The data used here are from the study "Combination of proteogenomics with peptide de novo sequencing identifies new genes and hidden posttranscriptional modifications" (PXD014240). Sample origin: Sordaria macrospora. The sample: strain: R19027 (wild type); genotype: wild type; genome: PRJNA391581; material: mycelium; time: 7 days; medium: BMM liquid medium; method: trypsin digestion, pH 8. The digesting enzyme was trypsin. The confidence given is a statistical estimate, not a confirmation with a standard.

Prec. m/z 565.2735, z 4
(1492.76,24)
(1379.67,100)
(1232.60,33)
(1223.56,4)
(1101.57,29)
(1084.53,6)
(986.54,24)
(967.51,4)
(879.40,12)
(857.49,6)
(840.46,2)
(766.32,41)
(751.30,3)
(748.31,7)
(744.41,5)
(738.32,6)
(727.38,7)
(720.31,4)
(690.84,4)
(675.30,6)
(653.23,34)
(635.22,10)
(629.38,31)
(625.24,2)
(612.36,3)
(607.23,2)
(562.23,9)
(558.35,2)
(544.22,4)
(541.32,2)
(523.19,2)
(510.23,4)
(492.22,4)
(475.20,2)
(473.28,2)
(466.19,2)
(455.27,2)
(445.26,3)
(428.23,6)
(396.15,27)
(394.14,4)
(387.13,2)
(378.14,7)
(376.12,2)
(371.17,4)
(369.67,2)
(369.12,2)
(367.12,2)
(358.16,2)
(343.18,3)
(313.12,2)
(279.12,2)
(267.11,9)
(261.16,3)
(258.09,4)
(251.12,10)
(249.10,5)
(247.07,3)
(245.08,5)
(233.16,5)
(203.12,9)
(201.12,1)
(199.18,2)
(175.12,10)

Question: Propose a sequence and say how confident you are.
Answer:
1. EHEPC[Carbamidomethyl]IIFMDEIDAIGGRR | 99%

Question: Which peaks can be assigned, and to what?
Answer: y1 = 175.12; IF-CO internal = 233.16; DE internal = 245.08; MD internal = 247.07; b2-H2O = 249.10; FM-CO internal = 251.12; PC[Carbamidomethyl] internal = 258.09; IF internal = 261.16; b2 = 267.11; FM internal = 279.12; DEI internal = 358.16; EPC[Carbamidomethyl]-H2O internal = 369.12; PC[Carbamidomethyl]I internal = 371.17; MDE internal = 376.12; b3-H2O = 378.14; EPC[Carbamidomethyl] internal = 387.13; FMD internal = 394.14; b3 = 396.15; y4-NH3 = 428.23; y4 = 445.26; b4-H2O = 475.20; FMDE internal = 523.19; y5-NH3 = 541.32; y5 = 558.35; y6-NH3 = 612.36; a5 = 625.24; y6 = 629.38; b5-H2O = 635.22; b5 = 653.23; y7-NH3 = 727.38; a6 = 738.32; y7 = 744.41; b6-H2O = 748.31; b6 = 766.32; y8-NH3 = 840.46; y8 = 857.49; b7 = 879.40; y9 = 986.54; y10-NH3 = 1084.53; y10 = 1101.57; y11 = 1232.60; y12 = 1379.67; y13 = 1492.76